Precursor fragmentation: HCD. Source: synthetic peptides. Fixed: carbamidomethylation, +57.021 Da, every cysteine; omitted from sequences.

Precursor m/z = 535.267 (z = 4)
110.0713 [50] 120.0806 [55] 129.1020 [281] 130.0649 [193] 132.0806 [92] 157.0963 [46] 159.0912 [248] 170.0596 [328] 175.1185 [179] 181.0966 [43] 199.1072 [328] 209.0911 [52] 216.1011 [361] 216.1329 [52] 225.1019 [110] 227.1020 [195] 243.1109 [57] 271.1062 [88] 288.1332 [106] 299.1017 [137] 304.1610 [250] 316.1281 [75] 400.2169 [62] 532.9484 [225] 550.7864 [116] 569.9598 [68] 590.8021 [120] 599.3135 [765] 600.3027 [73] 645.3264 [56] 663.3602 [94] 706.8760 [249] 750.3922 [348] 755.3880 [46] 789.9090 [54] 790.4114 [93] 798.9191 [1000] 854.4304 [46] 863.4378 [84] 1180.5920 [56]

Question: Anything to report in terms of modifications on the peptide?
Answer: Nope.

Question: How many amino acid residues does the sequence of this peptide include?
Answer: 18 residues in total.

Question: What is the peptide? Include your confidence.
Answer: {"WEPEPSSKPPREATLEER": 0.99}

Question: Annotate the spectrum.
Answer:
y1 175.12
y2 304.16
y9^2 550.79
y10^2 599.31
y11^2 663.36
y12^2 706.88
y13^2 750.39
y14^2 798.92
y14^3 532.95
y15^2 863.44
b2 316.13
y10-17 1180.59
y10-17^2 590.80
y14-18^2 789.91
y14-17^2 790.41
y15-18^2 854.43
a2 288.13
EP-28 internal 199.11
EP-18 internal 209.09
SK internal 216.13
EP internal 227.10
PSSK internal 400.22
Imm-W 159.09